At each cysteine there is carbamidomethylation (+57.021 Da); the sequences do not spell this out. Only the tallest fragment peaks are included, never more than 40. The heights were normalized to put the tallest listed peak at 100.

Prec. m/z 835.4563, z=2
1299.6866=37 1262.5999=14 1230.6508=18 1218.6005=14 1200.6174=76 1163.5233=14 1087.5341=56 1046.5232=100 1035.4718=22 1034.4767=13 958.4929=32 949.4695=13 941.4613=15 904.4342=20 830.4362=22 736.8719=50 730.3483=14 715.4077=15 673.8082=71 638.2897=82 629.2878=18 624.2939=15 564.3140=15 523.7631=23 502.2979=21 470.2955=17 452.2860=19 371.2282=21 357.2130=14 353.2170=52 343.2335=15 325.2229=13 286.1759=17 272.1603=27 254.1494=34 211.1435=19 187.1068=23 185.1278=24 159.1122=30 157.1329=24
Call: ALSVVLEQDNVQNLK (secure)
Modifications: none; Matched intensity: 52%; Precursor neutral mass: 1668.898 Da
Ion assignments:
m/z 157.1329: a2
m/z 159.1122: internal-SV-CO
m/z 185.1278: b2
m/z 187.1068: internal-SV
m/z 254.1494: b3-H2O
m/z 272.1603: b3
m/z 286.1759: internal-SVV
m/z 343.2335: a4
m/z 353.2170: b4-H2O
m/z 357.2130: y3-NH3
m/z 371.2282: b4
m/z 452.2860: b5-H2O
m/z 470.2955: b5
m/z 502.2979: y4
m/z 715.4077: y6
m/z 830.4362: y7
m/z 941.4613: y8-NH3
m/z 958.4929: y8
m/z 1087.5341: y9
m/z 1200.6174: y10
m/z 1299.6866: y11

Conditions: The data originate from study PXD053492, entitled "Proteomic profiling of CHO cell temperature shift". Origin (species): Cricetulus griseus. Experimental condition: strain: CHO-K1 (monoclonal antibody producing); material: cells; medium: SFM-II; treatment: temperature shift to 31 °C. Digestion protease: trypsin. These are HCD spectra acquired on Orbitrap Eclipse.